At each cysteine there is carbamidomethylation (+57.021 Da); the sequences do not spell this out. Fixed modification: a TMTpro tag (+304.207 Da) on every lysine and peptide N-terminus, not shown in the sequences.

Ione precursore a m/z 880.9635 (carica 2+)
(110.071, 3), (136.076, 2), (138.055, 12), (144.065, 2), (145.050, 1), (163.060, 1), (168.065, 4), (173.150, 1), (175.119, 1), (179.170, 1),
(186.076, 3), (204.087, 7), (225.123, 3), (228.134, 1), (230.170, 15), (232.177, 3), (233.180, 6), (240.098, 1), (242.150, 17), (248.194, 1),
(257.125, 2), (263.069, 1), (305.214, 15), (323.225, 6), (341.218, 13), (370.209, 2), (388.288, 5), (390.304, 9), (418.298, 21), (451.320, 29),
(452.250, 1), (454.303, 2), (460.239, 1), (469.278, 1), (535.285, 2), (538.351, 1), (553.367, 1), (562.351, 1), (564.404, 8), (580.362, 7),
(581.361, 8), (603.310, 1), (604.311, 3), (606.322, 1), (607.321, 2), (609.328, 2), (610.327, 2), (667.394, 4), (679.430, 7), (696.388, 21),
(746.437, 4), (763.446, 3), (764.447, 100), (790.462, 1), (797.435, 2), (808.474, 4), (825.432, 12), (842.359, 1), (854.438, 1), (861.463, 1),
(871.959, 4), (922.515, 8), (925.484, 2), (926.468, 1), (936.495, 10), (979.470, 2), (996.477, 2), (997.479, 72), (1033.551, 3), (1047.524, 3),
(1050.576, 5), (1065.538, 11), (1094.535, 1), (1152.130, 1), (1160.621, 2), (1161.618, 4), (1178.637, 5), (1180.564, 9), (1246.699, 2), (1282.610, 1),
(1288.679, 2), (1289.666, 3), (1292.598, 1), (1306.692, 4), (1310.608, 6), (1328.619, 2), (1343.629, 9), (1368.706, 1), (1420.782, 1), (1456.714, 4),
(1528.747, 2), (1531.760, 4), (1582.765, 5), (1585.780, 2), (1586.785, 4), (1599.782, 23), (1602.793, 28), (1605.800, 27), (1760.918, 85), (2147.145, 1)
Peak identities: 451.32 [y1], 580.36 [y2], 667.39 [y3], 764.45 [y4], 936.50 [y6], 1065.54 [y7], 1180.56 [y8], 1343.63 [y9], 418.30 [b1], 581.36 [b2], 696.39 [b3], 825.43 [b4], 997.48 [b6], 1094.54 [b7], 1310.61 [b9], 562.35 [y2-H2O], 746.44 [y4-H2O], 861.46 [y5-H2O], 460.24 [y6-NH3++], 1047.52 [y7-H2O], 979.47 [b6-H2O], 1292.60 [b9-H2O], 390.30 [a1], 553.37 [a2], 797.44 [a4], 1282.61 [a9], 871.96 [precursor-H2O++], 1760.92 [precursor], 136.08 [Y immonium], 305.21 [whole tag]
Possible sequences:
1) LYDEGDPSEK [0.99]
Elemental formula: C65[13C]14H123N13[15N]4O27 | Monoisotopic mass: 1759.9125 Da | Bond coverage: 8 of 9 | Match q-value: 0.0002 | From protein: Nucleus accumbens-associated protein 1 (Nacc1, O35260) | Protein positions: 345-354 | Taxon: Rattus norvegicus

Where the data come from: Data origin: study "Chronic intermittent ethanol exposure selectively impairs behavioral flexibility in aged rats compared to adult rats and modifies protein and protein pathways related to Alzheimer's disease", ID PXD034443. Taxon: Rattus norvegicus. Experimental condition: material: hippocampus; time: young adult (8 weeks old at start); tmt mix: ethanol gavage and water gavage rats; fraction: 16. Cleavage enzyme: trypsin. Acquired on Q Exactive HF.